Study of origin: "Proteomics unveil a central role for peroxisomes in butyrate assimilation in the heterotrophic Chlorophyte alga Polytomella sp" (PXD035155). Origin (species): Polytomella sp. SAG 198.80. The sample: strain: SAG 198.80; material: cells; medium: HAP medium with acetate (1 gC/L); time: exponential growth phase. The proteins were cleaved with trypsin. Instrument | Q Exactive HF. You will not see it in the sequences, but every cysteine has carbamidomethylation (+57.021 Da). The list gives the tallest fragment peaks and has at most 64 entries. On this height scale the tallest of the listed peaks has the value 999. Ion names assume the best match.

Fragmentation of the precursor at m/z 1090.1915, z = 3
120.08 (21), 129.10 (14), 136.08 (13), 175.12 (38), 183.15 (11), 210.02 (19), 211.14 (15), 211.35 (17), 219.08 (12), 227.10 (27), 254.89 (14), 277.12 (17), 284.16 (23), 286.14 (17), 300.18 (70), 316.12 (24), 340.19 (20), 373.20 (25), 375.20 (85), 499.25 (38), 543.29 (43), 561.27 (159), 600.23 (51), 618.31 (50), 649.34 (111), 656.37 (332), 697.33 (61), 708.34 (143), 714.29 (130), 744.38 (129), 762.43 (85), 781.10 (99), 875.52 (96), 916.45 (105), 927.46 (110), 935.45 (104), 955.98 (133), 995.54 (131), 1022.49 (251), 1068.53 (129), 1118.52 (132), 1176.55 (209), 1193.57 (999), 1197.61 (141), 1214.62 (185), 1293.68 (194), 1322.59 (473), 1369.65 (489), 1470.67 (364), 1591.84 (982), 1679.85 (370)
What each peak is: y1 (175.12); y3 (375.20); y4 (561.27); y5 (708.34); y7 (935.45); y8 (1022.49); y10 (1193.57); y11 (1322.59); b4 (543.29); b5 (656.37); b8 (995.54); b10 (1197.61); b12 (1369.65); y9-H2O (1118.52); y10-NH3 (1176.55); internal-LP-CO (183.15); internal-LP (211.14); internal-SM (219.08); internal-PE (227.10); internal-FE (277.12); internal-EW (316.12); F immonium (120.08)
ID: KEWVLPEISDGDIVSMFEGNSNLFWAER, 90%
Elemental formula: C148H218N36O46S; Calculated monoisotopic mass: 3267.5547 Da; Error: -0.6 ppm; Matched intensity: 51%; Neutral mass: 3267.553 Da; Order not fixed by the main ion series: K1-V4, P6-I8, S9-D10, G11-D12, I13-F17, G19-N20, N22-L23, A26-E27